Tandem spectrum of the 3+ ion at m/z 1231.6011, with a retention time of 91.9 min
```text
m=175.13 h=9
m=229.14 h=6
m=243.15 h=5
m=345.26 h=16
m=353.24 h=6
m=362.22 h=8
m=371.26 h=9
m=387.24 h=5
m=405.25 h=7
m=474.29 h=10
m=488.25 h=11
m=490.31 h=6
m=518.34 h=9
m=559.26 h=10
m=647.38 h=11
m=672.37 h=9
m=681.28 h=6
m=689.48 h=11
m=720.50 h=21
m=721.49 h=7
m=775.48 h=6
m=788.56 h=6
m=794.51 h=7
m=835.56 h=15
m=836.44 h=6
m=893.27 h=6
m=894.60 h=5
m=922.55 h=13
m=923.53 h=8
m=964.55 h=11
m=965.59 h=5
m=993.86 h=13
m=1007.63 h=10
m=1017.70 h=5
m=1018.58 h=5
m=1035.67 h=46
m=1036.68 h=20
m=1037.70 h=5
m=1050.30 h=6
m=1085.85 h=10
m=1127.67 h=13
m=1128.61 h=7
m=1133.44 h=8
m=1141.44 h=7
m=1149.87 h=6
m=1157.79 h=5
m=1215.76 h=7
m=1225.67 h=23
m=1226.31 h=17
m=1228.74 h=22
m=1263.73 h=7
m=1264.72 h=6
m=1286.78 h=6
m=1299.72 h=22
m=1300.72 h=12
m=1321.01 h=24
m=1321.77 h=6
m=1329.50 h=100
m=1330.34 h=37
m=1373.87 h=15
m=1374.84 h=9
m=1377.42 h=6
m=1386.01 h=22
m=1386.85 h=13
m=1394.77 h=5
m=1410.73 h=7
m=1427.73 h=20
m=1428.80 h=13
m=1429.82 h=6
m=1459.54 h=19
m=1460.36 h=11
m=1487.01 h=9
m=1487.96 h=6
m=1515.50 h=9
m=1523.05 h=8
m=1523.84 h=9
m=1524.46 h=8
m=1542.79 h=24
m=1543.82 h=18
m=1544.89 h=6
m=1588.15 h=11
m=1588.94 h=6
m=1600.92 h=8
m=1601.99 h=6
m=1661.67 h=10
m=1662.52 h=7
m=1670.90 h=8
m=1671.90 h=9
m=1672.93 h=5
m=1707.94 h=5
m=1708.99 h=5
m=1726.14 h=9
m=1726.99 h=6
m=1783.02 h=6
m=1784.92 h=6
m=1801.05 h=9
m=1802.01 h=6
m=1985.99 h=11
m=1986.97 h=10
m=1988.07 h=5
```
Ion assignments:
175.13 y1 +R
345.26 y3 +GL
474.29 y4 +E
720.50 y6 +FV
835.56 y7 +D
964.55 y8 +E
1127.67 y9 +Y
1228.74 y10 +T
1299.72 y11 +A
1427.73 y12 +Q
1542.79 y13 +D
1670.90 y14 +K
1784.92 y15 +N
893.27 y15++
993.86 y17++ +SN[Deamidated]
1215.76 y21++
1329.50 y23++ +PM
1523.84 y26++ +QFL
1588.15 y27++ +E
1661.67 y28++ +F
1783.02 y30++ +IE
371.26 b3 +KIE
518.34 b4 +F
647.38 b5 +E
775.48 b6 +Q
922.55 b7 +F
1035.67 b8 +L
1263.73 b10 +PM
1394.77 b11 +M
1410.73 y12-NH3
1377.42 y24-H2O++
353.24 b3-H2O
1017.70 b8-H2O
1018.58 b8-NH3
894.60 a7
1007.63 a8
1225.67 precursor-H2O+++
721.49 y6 isotope
836.44 y7 isotope
923.53 b7 isotope
965.59 y8 isotope
1036.68 b8 isotope
1128.61 y9 isotope
1264.72 b10 isotope
1300.72 y11 isotope
1428.80 y12 isotope
1543.82 y13 isotope
1671.90 y14 isotope
Peptide matches:
- KIEFEQFLPMMQAISN[Deamidated]NKDQATYEDFVEGLR - toss-up, 40%
- KIEFEQFLPMMQAISNNKDQ[Deamidated]ATYEDFVEGLR - long shot, 20%
- KIEFEQFLPMMQAISNN[Deamidated]KDQATYEDFVEGLR - long shot, 15%
- KIEFEQFLPMMQ[Deamidated]AISNNKDQATYEDFVEGLR - long shot, 15%

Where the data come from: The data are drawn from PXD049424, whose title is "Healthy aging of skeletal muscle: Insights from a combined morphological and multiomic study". The sample was taken from Homo sapiens. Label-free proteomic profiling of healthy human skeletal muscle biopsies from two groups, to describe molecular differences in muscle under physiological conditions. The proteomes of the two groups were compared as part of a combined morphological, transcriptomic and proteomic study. The sample: material: skeletal muscle biopsy; clinical group: healthy (no neuromuscular disorder); extract: whole tissue protein lysate, tryptic digest. Digested with trypsin. The instrument in this experiment was Orbitrap Fusion Lumos; ions were fragmented by HCD. Low-resolution MS/MS; allow 0.5 m/z on fragment masses.